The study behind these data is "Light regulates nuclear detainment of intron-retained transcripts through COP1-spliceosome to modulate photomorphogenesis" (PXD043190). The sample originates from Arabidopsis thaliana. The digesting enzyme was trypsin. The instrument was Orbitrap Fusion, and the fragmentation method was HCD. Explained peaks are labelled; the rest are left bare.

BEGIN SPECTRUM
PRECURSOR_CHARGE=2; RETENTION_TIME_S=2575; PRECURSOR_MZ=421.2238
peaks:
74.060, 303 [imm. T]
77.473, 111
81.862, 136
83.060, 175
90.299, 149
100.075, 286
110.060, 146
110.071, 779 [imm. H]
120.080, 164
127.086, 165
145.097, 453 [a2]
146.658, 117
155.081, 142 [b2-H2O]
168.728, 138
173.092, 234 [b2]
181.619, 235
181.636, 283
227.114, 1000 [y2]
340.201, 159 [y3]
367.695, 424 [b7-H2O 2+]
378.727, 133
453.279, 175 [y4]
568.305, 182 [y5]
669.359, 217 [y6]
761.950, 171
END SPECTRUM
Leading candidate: ATTDLLHA, very strong, 99%
Monoisotopic mass: 840.4341 Da
Mass error: -1.3 ppm
Cleavages seen: 5 of 7
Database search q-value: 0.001
Observed mass: 840.433 Da
Specificity: one end was not made by the enzyme
Residues the ladder does not order: A1-T2, H7-A8